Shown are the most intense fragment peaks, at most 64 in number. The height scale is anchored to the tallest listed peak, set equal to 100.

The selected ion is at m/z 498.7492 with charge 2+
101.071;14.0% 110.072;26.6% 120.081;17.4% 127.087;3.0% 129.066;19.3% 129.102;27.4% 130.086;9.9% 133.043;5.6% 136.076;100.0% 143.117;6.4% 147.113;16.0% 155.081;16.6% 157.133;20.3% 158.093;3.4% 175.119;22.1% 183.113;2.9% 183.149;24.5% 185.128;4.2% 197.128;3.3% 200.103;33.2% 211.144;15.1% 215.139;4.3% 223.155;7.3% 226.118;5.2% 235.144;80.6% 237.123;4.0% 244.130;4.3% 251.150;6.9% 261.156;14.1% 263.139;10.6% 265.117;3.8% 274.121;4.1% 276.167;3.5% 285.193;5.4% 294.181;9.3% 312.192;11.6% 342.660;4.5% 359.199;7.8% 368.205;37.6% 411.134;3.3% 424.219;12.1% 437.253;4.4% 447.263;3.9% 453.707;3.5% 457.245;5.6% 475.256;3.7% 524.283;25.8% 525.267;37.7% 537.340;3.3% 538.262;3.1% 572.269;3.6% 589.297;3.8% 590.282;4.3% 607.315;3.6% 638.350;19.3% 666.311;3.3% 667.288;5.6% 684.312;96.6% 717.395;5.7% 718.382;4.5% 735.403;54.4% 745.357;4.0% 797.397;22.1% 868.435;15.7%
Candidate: GAAIC(+57.02)SYVR
Match confidence: 99%
Modified residues: carbamidomethylation on C5 | Precursor mass error: -2.0 ppm | Protein match: Alpha-1,3/1,6-mannosyltransferase ALG2 (Alg2, Q9DBE8) | Organism: Mus musculus | Observed mass: 995.484 Da | Order not fixed by the main ion series: G1-A2, Y7-V8
What each peak is: y1 175.119; y3 437.253; y4 524.283; y5 684.312; y5 2+ 342.660; y6 797.397; y7 868.435; b2 129.066; b3 200.103; y1-NH3 158.093; y5-NH3 667.288; a2 101.071; internal-C(+57.02)SY 411.134; imm. C(cam) 133.043; imm. Y 136.076

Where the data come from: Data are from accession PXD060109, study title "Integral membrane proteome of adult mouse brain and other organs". Species of origin: Mus musculus. Sample details: genotype: wild type; material: kidney; extract: integral membrane fraction (carbonate-extracted); time: adult. Proteins were proteolysed with trypsin.